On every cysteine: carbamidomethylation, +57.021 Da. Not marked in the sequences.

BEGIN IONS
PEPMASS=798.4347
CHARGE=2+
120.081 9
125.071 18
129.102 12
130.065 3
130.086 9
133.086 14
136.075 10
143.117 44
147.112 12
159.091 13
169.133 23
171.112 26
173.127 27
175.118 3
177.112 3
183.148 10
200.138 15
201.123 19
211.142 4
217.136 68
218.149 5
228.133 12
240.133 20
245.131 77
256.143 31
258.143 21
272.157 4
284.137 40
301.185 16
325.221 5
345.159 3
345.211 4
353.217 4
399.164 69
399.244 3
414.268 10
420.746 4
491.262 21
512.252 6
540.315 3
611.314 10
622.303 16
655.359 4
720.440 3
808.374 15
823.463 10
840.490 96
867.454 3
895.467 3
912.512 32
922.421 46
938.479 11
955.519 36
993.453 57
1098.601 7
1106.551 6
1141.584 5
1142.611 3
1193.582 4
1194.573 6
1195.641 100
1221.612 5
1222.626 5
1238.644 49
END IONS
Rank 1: IMLPWDPTGK(+43.01)IGPK (0.90)
Mods: carbamylation on K10
Molecular formula: C74H118N18O19S
Monoisotopic mass: 1594.8541 Da
Mass error: +0.4 ppm
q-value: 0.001
Taxon: Homo sapiens
Residues the ladder does not order: I1-M2, P7-K10, G12-P13
What each peak is: 129.102 -> y1-H2O+; 130.086 -> y1-NH3+; 147.112 -> y1+; 159.091 -> W immonium; 217.136 -> a2+; 245.131 -> b2+; 301.185 -> y3+; 399.164 -> PWD internal; 414.268 -> y4+; 420.746 -> y8++; 512.252 -> LPWD internal; 611.314 -> y11-NH3++; 823.463 -> y8-NH3+; 840.490 -> y8+; 938.479 -> y9-NH3+; 955.519 -> y9+; 1141.584 -> y10+; 1221.612 -> y11-NH3+; 1222.626 -> y11-NH3+ isotope; 1238.644 -> y11+

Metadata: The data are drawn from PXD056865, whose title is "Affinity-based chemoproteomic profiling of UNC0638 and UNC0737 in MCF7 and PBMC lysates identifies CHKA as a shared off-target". The origin of the sample is Homo sapiens. Experimental condition: strain: peripheral blood mononuclear cells; material: whole cell lysate; extract: affinity pull-down on immobilised UNC0965 (biotinylated UNC0638). Proteins were digested with trypsin. The mass spectrometer used for acquisition was Q Exactive. These are deconvoluted peaks, so an ion of higher charge, the precursor included, can appear at its 1+ m/z.